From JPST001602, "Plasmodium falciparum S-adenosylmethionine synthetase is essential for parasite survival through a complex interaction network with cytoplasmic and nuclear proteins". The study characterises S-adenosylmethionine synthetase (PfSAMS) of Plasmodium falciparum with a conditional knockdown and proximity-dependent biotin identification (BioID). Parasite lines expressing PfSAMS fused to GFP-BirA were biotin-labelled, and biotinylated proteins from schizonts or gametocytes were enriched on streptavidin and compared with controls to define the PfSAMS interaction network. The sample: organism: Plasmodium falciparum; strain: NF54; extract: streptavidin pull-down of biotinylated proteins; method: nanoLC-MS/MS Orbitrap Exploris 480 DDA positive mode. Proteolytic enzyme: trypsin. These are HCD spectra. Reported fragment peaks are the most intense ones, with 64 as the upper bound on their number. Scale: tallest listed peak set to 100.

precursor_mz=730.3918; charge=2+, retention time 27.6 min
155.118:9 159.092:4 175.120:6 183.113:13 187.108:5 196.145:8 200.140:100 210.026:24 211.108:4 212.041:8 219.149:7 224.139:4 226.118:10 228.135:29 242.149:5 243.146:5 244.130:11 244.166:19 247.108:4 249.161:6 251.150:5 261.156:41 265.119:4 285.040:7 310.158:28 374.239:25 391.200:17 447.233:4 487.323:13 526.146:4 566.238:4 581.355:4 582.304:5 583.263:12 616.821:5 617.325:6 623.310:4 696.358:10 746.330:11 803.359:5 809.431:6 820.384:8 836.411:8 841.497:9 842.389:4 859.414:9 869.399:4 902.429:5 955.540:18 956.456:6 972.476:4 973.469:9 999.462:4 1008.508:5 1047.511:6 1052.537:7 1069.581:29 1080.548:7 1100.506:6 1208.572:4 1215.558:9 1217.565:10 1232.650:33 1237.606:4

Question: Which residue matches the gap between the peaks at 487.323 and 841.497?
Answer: The residue mass of lysine (K) with biotinylation is 354.173, which matches the gap of 354.174.

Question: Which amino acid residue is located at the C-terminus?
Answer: Lysine [K].

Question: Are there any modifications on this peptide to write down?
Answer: Yes. To report: biotinylation on K6.

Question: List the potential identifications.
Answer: NLYNNK[+226.0776]IINK
Estimated probability: 90%

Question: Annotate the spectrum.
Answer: 200.140 = a2; 211.108 = b2-17; 228.135 = b2; 243.146 = y2-18; 244.130 = y2-17; 261.156 = y2; 374.239 = y3; 391.200 = b3; 487.323 = y4; 582.304 = int. NK[+226.0776]I; 583.263 = int. NNK[+226.0776]; 616.821 = y8^2; 617.325 = y8^2 M+1; 746.330 = int. YNNK[+226.0776]; 841.497 = y5; 955.540 = y6; 973.469 = b6; 1069.581 = y7; 1232.650 = y8

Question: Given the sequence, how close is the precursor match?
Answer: The computed m/z is 730.3899; the error is therefore +2.6 ppm.

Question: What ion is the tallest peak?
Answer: mz=200.140; ion=a2; description=the first 2 residues (NL), charge 1+, minus CO